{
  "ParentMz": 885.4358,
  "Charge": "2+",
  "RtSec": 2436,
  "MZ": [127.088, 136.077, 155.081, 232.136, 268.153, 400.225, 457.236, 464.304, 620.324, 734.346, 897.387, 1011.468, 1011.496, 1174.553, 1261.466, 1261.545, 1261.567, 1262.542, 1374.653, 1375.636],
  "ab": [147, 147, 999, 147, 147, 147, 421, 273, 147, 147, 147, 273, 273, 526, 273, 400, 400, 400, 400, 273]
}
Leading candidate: GPIQISYNYNYGPAGR (very high, 99%)
Calculated monoisotopic mass: 1768.8533 Da; Intensity explained: 71%; Backbone bonds with an ion: 11 of 15; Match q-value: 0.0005; Stretches of unproven order: G1-P2, I3-Q4, P13-A14, G15-R16
Interpreted peaks: {"y2": 232.136, "y4": 400.225, "y5": 457.236, "y6": 620.324, "y7": 734.346, "y8": 897.387, "y9": 1011.468, "y10": 1174.553, "y11": 1261.567, "y12": 1374.653, "b2": 155.081, "a2": 127.088, "immonium Y": 136.077, "y12 isotope": 1375.636}

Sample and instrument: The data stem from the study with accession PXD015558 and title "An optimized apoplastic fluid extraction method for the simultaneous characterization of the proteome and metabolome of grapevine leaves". The sample was sourced from Vitis vinifera. Experimental condition: material: leaf apoplastic fluid; extract: apoplastic proteins, methanol/ammonium acetate precipitated, in-gel trypsin digest. Digestion: trypsin. Mass spectrometer used: TripleTOF 6600.